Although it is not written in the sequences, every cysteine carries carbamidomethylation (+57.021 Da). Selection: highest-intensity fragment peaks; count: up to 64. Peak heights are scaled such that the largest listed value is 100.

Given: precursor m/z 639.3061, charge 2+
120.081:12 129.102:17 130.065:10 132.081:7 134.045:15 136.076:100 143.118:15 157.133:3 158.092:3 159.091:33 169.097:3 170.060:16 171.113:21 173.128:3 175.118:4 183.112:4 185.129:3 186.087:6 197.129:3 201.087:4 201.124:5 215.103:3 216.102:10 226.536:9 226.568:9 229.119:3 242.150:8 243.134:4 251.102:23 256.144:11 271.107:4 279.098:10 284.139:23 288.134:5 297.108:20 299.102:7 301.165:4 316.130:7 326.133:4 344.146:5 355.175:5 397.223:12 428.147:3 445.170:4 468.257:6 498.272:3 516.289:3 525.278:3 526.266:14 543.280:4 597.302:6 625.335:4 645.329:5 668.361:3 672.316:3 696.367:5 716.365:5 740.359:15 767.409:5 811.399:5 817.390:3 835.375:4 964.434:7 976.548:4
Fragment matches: 134.045 -> y1 +D | 297.108 -> y2 +Y | 171.113 -> b2 +AV | 242.150 -> b3 +A | 525.278 -> b5 +PW | 767.409 -> b7 +LE | 279.098 -> y2-18 | 143.118 -> a2 | 326.133 -> int EVD-18 | 344.146 -> int EVD | 355.175 -> int APW | 397.223 -> int PWL | 468.257 -> int APWL | 526.266 -> int PWLE | 625.335 -> int PWLEV | 740.359 -> int PWLEVD | 136.076 -> imm. Y | 159.091 -> imm. W
Possible identities: {"AVAPWLEVDYD": "99%"}
PTMs: none | Elemental formula: C60H84N12O19 | Monoisotopic mass: 1276.5976 Da | Precursor mass error: +0.1 ppm | Intensity explained: 50% | Species: Fervidobacterium pennivorans | Neutral mass: 1276.598 Da | Specificity: one end was not made by the enzyme | Order taken from the database: A1-V2, P4-W5, L6-E7, V8-D9

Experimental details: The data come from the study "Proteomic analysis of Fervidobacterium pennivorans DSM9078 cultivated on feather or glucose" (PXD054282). Species: Fervidobacterium pennivorans DSM 9078. Conditions of this sample: strain: DSM 9078; genome: CP003260. The protein sample was treated with trypsin for digestion. Note that the instrument was Orbitrap Exploris 480.